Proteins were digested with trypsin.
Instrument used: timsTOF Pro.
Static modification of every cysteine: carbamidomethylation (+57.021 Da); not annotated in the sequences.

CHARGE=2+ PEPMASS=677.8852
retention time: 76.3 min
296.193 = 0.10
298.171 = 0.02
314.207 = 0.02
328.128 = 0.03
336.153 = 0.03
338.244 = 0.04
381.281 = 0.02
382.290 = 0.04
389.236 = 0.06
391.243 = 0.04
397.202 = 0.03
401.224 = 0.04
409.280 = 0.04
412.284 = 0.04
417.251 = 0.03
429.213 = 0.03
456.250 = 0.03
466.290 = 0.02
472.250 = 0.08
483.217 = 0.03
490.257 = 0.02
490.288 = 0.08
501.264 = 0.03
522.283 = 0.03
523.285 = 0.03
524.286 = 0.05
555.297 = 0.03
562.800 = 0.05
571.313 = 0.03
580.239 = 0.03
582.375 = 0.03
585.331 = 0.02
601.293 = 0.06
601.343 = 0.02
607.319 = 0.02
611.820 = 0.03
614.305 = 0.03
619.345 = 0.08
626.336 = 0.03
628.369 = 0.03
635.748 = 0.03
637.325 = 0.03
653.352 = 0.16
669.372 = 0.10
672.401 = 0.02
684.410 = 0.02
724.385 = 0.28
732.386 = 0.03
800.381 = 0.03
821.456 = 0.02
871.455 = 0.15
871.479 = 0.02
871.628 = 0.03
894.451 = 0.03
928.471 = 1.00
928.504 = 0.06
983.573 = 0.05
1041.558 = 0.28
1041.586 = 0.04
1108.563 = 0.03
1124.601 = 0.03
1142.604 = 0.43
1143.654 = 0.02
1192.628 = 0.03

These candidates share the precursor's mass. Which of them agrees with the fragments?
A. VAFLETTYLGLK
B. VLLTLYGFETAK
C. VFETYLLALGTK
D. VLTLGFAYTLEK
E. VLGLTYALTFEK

(D)
A count of matched b and y ions gives 0 for A, 2 for B, 1 for C, 9 for D and 2 for E.

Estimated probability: 99%
Identified fragments:
928.471 → y(8)
1142.604 → y(10)
1041.558 → y(9)
724.385 → y(6)
653.352 → y(5)
871.455 → y(7)
296.193 → b(3)-H2O
669.372 → precursor-NH3++
490.288 → y(4)
619.345 → y(11)-H2O++
389.236 → y(3)
562.800 → y(10)-H2O++
409.280 → b(4)-H2O
1124.601 → y(10)-H2O
336.153 → int. AYT
314.207 → b(3)
684.410 → b(7)-H2O